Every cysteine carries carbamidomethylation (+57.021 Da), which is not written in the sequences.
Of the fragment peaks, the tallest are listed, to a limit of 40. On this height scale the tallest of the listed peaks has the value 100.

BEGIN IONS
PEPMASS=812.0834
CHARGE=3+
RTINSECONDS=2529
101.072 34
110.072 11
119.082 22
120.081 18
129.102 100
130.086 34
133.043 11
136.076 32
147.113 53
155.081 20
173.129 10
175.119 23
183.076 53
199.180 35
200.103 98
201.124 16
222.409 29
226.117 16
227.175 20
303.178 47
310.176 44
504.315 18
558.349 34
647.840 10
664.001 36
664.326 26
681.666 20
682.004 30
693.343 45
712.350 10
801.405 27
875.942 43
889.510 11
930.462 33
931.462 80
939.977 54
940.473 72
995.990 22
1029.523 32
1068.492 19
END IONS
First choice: LDKAQQNNVEHKVETFSGVYK (confidence 90%)
Modifications: none; Formula: C107H168N30O35; Theoretical neutral mass: 2433.2288 Da; Mass error: -0.2 ppm; Share of listed intensity explained: 55%; Backbone bonds with an ion: 9 of 20; Source protein: Small ribosomal subunit protein eS7 (RPS7, P62081); Protein positions: 158-178; Organism: Homo sapiens; Measured neutral mass: 2433.228 Da; Order not fixed by the main ion series: L1-K3, A4-Q5, N7-E10, H11-K12, T15-V19
Fragment ions:
129.102,y1-18
931.462,y16-17^2
940.473,y16^2 isotope
939.977,y16^2
147.113,y1
693.343,y18^3
310.176,y2
875.942,y15^2
101.072,immonium Q
130.086,y1-17
930.462,y8
1029.523,y9
136.076,immonium Y
801.405,y7
120.081,immonium F
201.124,a2
110.072,immonium H
647.840,y11^2

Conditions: The sample was sourced from Homo sapiens. Recorded for this sample: material: liver tissue; method: LC-MS/MS, Q Exactive HF. Fragmentation was carried out by HCD.